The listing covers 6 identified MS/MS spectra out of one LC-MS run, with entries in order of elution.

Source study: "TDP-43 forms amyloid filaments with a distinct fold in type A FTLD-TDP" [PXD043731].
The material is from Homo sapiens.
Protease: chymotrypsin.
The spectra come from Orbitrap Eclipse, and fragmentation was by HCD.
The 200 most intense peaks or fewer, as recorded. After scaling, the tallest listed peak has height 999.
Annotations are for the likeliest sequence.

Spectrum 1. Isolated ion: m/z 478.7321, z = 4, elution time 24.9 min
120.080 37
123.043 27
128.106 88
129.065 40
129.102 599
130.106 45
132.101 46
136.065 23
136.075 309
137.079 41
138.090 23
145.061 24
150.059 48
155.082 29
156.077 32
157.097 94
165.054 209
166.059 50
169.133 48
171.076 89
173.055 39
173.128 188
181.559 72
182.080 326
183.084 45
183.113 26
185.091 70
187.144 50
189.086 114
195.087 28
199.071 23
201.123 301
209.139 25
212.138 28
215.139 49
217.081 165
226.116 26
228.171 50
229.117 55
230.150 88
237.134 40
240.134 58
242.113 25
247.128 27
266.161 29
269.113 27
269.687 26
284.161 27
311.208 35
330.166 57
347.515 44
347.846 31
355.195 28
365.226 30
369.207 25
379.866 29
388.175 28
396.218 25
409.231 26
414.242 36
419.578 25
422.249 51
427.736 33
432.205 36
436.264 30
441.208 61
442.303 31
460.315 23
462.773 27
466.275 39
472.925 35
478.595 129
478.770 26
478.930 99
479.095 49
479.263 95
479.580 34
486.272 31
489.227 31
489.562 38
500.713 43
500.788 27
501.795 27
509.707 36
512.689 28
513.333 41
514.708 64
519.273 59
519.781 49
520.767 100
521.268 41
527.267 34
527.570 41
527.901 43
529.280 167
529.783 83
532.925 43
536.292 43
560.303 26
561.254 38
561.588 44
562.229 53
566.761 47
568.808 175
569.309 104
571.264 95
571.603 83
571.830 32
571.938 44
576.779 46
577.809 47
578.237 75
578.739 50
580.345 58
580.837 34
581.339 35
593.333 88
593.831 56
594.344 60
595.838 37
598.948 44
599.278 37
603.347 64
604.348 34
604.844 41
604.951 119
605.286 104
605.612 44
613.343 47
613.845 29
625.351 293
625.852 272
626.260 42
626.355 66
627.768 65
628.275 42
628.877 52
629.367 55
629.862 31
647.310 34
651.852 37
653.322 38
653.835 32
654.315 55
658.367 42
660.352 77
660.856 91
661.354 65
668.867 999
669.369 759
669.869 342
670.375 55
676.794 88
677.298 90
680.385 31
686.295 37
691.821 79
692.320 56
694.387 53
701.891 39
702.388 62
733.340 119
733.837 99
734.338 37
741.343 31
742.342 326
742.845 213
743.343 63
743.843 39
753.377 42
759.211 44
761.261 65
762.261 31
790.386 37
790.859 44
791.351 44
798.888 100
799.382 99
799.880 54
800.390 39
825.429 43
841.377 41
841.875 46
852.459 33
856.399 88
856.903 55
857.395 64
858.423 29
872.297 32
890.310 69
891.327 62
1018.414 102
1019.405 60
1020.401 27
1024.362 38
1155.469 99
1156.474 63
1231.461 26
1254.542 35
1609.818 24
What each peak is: y1 +L at 132.101, y2 +D at 247.128, y4 +HG at 441.208, y6 +C(+57.02)C(+57.02) at 761.261, y7 +E at 890.310, y8 +K at 1018.414, y8 2+ at 509.707, y9 +H at 1155.469, y9 2+ at 578.237, y10 +V at 1254.542, y10 2+ at 627.768, y11 2+ +K at 691.821, y12 2+ +T at 742.342, y13 2+ +L at 798.888, y13 3+ at 532.925, y14 2+ +D at 856.399, y14 3+ at 571.264, y15 3+ +T at 604.951, b2 +VT at 201.123, b6 at 658.367, y2-H2O at 229.117, y7-H2O at 872.297, y12-H2O 2+ at 733.340, b2-H2O at 183.113, a2 at 173.128, int(TDL) at 330.166, int(LTKV) at 442.303, int(TKVH) at 466.275, y14 3+ isotope at 571.603, y14 3+ 2nd isotope at 571.938, y9 2+ isotope at 578.739, y15 3+ isotope at 605.286, y10 2+ isotope at 628.275, y11 2+ isotope at 692.320, y12-H2O 2+ isotope at 733.837, y12-H2O 2+ 2nd isotope at 734.338, y12 2+ isotope at 742.845, y12 2+ 2nd isotope at 743.343, y12 2+ 3rd isotope at 743.843, y6 isotope at 762.261, y14 2+ isotope at 856.903, y9 isotope at 1156.474
Peptide call: VTDLTKVHKEC(+57.02)C(+57.02)HGDL (99%)
Modified residues: carbamidomethylation on C11 and carbamidomethylation on C12
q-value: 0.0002
Source protein: Albumin (ALB, P02769)

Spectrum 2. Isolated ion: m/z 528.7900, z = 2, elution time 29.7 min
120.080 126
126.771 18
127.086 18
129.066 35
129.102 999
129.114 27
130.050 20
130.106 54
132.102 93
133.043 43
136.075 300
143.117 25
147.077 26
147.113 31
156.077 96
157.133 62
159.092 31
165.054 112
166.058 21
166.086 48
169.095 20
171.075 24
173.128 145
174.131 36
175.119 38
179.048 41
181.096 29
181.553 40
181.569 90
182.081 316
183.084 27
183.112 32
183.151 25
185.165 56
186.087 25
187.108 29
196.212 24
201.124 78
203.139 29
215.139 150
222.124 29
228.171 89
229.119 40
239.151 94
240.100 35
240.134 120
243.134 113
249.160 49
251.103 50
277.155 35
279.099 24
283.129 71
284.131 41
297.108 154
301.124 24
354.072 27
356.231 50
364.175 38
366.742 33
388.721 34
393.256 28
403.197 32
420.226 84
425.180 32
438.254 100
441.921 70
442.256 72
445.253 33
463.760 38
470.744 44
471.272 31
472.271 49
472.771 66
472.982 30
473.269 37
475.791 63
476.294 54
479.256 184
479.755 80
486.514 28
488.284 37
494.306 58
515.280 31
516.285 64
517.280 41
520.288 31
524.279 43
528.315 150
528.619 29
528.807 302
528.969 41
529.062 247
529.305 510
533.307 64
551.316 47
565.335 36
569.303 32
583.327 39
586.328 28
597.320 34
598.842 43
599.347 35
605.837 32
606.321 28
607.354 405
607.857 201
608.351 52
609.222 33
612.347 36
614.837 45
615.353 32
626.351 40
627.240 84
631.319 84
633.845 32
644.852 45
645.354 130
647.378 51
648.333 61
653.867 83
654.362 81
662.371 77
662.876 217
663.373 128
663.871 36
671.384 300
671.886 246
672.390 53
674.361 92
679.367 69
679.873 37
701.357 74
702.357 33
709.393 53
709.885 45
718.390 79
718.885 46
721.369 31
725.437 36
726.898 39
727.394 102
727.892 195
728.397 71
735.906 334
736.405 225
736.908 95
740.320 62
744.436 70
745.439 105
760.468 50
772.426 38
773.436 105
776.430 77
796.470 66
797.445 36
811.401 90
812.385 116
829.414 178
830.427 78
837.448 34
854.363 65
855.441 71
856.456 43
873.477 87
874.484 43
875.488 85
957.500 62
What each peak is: y1 +Y at 182.081, y2 +D at 297.108, y5 +KYL at 701.357, y6 +Q at 829.414, y7 +K at 957.500, y7 2+ at 479.256, b2 +VK at 228.171, b3 +Q at 356.231, b5 +KY at 647.378, b6 +L at 760.468, b7 +D at 875.488, b7 2+ at 438.254, y2-H2O at 279.099, y6-H2O at 811.401, y6-NH3 at 812.385, y7-NH3 2+ at 470.744, int(QKY) at 420.226, int(QKYL) at 533.307, imm(Y) at 136.075, y1 isotope at 183.084, y7 2+ isotope at 479.755, y5 isotope at 702.357
Peptide call: VKQKYLDY (99%)
Modified residues: none
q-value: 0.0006

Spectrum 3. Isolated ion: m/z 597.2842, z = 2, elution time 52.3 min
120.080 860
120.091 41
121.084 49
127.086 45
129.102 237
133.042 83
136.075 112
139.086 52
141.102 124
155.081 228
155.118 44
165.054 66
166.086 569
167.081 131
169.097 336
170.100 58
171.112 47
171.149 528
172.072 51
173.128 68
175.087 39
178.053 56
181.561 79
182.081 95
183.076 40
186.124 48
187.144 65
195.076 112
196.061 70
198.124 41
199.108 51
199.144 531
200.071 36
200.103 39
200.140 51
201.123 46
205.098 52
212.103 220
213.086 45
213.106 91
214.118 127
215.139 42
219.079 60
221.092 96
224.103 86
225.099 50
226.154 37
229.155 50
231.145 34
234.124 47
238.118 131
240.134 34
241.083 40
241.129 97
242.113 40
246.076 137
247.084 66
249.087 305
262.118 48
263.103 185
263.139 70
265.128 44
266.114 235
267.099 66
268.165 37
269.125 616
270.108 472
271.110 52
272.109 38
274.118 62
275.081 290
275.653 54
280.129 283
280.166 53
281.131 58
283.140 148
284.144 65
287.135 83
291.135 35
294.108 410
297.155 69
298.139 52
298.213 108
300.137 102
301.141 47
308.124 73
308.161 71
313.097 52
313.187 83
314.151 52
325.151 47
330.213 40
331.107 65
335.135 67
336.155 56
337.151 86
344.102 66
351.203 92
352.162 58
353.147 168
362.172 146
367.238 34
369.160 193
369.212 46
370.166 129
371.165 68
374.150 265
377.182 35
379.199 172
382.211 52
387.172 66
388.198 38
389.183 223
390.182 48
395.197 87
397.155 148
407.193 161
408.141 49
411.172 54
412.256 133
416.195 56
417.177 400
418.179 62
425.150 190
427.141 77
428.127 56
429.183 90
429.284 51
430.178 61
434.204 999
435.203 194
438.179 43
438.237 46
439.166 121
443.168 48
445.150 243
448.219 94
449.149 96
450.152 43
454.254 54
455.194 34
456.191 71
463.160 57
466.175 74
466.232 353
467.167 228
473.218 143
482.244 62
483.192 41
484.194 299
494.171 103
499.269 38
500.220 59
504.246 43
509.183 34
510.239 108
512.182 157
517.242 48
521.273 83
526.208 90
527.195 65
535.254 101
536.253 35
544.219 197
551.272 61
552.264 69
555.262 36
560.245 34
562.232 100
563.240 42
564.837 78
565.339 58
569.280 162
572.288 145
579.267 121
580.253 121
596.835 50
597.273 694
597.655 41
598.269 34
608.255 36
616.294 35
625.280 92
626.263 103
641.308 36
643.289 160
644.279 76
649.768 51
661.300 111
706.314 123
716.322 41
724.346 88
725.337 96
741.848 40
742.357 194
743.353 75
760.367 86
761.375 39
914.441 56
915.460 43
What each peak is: y1 +F at 166.086, y2 +N at 280.129, y3 +G at 337.151, y4 +P at 434.204, y5 +T at 535.254, b2 +VV at 199.144, b3 +V at 298.213, b4 +N at 412.256, b5 +C(+57.02) at 572.288, b7 +ST at 760.367, b9 +PG at 914.441, y2-H2O at 262.118, y2-NH3 at 263.103, y4-H2O at 416.195, y4-NH3 at 417.177, y5-H2O at 517.242, b5-NH3 at 555.262, b6-H2O at 641.308, b7-H2O at 742.357, a2 at 171.149, int(PGN) at 269.125, int(VVN) at 313.187, int(VNC(+57.02)) at 374.150, int(NC(+57.02)ST) at 463.160, int(VVNC(+57.02)) at 473.218, imm(F) at 120.080, imm(C(cam)) at 133.042, imm(F) isotope at 121.084, y2 isotope at 281.131, y4-NH3 isotope at 418.179, y5 isotope at 536.253, b7 isotope at 761.375
Peptide call: VVVNC(+57.02)STPGNF (99%)
Modified residues: carbamidomethylation on C5
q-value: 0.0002
Source protein: 2-oxoglutarate dehydrogenase complex component E1 (OGDH, Q02218)

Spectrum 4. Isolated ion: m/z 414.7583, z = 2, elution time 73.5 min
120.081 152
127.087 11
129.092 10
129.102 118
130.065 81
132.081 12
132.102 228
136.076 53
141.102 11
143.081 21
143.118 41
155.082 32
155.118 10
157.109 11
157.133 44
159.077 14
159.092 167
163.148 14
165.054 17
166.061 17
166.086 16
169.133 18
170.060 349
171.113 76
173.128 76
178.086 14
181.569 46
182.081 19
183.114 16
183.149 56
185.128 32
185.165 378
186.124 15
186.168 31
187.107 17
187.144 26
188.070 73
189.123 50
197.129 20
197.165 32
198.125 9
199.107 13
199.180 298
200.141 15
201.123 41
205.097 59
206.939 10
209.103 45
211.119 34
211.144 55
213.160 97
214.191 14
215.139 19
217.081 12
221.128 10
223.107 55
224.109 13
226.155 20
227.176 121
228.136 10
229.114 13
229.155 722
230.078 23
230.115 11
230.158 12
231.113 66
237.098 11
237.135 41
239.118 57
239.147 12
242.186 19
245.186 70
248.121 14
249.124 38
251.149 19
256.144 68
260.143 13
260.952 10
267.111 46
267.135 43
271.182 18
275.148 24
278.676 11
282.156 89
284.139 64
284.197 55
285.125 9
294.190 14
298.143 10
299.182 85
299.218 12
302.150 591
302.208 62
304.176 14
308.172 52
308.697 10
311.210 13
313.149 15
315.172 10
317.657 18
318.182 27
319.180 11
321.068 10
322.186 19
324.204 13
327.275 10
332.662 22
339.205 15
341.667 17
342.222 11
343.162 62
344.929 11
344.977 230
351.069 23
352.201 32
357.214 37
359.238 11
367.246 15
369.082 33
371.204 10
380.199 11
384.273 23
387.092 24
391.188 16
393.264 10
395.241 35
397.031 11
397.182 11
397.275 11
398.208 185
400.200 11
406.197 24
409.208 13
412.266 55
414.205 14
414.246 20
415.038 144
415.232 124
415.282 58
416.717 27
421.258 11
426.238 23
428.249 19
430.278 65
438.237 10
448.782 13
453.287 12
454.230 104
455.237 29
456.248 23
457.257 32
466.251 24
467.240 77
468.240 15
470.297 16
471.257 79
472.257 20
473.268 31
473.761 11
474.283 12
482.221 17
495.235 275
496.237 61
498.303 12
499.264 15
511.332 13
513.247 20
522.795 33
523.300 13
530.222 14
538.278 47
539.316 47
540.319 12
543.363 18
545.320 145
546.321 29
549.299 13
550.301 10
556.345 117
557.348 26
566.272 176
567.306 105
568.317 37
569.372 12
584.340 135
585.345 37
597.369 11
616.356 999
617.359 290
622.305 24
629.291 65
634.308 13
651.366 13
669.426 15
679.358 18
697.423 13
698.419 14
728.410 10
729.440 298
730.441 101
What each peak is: y1 +W at 205.097, y2 +L at 318.182, y3 +R at 474.283, y4 +A at 545.320, y5 +A at 616.356, y6 +L at 729.440, b2 +VL at 213.160, b3 +A at 284.197, b5 +AR at 511.332, y3-NH3 at 457.257, a2 at 185.165, int(AAR) at 299.182, int(LAAR) at 412.266, imm(W) at 159.092, a2 isotope at 186.168, y4 isotope at 546.321, y5 isotope at 617.359, y6 isotope at 730.441
Peptide call: VLAARLW (98%)
Modified residues: none
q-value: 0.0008
Source protein: Leucine-rich repeat LGI family member 4 (LGI4, Q8N135)

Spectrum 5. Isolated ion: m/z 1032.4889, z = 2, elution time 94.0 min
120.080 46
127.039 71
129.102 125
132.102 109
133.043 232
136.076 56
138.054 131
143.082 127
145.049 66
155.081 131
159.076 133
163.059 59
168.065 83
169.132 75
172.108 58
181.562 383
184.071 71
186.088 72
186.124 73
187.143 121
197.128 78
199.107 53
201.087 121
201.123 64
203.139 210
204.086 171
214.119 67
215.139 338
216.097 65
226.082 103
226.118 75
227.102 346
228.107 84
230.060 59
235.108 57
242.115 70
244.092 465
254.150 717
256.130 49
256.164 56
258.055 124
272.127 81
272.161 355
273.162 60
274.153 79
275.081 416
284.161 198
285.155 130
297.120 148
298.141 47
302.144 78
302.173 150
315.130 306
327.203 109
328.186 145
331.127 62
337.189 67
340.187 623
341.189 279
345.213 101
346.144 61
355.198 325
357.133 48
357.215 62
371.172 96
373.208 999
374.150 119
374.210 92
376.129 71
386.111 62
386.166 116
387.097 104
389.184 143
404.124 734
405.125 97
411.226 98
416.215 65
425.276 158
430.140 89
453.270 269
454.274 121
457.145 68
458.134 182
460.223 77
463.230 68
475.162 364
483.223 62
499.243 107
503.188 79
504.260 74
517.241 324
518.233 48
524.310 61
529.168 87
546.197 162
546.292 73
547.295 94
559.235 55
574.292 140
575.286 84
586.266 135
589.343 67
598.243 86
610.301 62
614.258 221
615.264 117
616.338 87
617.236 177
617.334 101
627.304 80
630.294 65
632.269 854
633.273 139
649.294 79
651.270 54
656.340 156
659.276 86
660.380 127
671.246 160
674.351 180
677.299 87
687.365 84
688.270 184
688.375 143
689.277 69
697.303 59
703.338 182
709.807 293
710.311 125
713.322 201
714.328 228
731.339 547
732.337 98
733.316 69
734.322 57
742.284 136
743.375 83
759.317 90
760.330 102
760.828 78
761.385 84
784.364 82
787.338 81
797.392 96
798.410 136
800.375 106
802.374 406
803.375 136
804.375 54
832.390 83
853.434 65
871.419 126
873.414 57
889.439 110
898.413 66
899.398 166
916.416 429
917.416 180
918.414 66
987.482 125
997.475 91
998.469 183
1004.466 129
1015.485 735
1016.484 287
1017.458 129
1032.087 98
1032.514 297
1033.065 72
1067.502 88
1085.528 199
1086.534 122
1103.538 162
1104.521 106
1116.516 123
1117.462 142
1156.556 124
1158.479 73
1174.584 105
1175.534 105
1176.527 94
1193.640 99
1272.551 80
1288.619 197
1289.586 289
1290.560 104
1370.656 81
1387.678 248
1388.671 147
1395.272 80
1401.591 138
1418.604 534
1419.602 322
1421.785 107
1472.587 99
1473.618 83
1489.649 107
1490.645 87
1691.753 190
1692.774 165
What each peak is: y1 +L at 132.102, y2 +A at 203.139, y6 at 677.299, y11 at 1175.534, y17 at 1691.753, b2 +AS at 159.076, b3 +L at 272.161, b4 +T at 373.208, b7 +PGF at 674.351, b8 +S at 761.385, b10 +GA at 889.439, b11 +D at 1004.466, b12 +V at 1103.538, b13 +A at 1174.584, b14 +N at 1288.619, b15 +V at 1387.678, y3-H2O at 256.164, y5-H2O at 499.243, y6-H2O at 659.276, b3-H2O at 254.150, b4-H2O at 355.198, b7-H2O at 656.340, b8-H2O at 743.375, b10-H2O at 871.419, b12-H2O at 1085.528, b13-H2O at 1156.556, b15-NH3 at 1370.656, a4 at 345.213, int(SGA) at 216.097, int(GAD) at 244.092, int(TPG) at 256.130, int(SLT-H2O) at 284.161, int(VAN) at 285.155, int(NEA-H2O) at 297.120, int(SLT) at 302.173, int(NEA) at 315.130, int(SGAD) at 331.127, int(NVC(+57.02)) at 374.150, int(C(+57.02)NE-H2O) at 386.111, int(NEAA) at 386.166, int(PGFS) at 389.184, int(C(+57.02)NE) at 404.124, int(C(+57.02)NEA) at 475.162, int(VC(+57.02)NE) at 503.188, int(PGFSGA) at 517.241, imm(F) at 120.080, imm(C(cam)) at 133.043, b3 isotope at 273.162, b4 isotope at 374.210, int(C(+57.02)NE) isotope at 405.125, b12-H2O isotope at 1086.534, y11 isotope at 1176.527, b15 isotope at 1388.671
Peptide call: ASLTPGFSGADVANVC(+57.02)NEAAL (99%)
Modified residues: carbamidomethylation on C16
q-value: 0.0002
Source protein: Mitochondrial inner membrane m-AAA protease component AFG3L2 (AFG3L2, Q9Y4W6)

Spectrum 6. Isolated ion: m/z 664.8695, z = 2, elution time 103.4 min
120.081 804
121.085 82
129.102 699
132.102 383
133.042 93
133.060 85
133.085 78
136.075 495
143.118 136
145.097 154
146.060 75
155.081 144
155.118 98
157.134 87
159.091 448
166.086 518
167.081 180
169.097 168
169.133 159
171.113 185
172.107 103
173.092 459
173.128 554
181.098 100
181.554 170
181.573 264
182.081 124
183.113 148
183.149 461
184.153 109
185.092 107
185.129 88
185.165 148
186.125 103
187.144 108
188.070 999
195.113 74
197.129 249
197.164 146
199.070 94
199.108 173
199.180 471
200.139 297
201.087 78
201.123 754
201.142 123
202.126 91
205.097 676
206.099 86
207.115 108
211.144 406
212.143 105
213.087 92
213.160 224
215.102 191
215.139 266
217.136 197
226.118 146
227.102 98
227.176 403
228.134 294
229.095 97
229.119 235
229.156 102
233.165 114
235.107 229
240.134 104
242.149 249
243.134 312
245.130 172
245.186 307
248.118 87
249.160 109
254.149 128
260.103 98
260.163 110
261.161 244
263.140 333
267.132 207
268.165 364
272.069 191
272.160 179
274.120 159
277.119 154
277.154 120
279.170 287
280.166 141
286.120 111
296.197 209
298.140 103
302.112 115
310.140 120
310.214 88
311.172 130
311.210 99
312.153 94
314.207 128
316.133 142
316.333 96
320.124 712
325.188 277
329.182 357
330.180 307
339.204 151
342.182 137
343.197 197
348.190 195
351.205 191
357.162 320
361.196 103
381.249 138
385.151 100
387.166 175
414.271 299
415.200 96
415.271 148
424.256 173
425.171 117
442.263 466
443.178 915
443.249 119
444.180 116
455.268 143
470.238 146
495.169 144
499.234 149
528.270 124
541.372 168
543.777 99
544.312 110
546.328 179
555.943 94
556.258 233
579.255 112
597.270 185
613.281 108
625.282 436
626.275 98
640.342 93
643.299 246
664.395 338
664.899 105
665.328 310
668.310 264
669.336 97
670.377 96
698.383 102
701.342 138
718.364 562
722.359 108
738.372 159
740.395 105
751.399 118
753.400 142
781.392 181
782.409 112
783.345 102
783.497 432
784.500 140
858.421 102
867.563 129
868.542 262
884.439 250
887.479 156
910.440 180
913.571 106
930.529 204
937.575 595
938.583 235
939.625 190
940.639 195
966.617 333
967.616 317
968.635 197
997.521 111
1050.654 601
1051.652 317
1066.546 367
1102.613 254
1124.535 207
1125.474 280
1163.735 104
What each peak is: y1 +L at 132.102, y2 +L at 245.186, y8 at 887.479, b2 +TA at 173.092, b3 +V at 272.160, b4 +G at 329.182, b5 +L at 442.263, b9 at 884.439, b10 +I at 997.521, y2-H2O at 227.176, y3-H2O at 314.207, b2-H2O at 155.081, b3-H2O at 254.149, b4-H2O at 311.172, b5-H2O at 424.256, b8-H2O at 751.399, b11-H2O at 1066.546, a2 at 145.097, a5 at 414.271, a5 isotope at 415.271
Peptide call: TAVGLPTEDISLL (90%)
Modified residues: none
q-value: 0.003
Source protein: Excitatory amino acid transporter 2 (SLC1A2, P43004)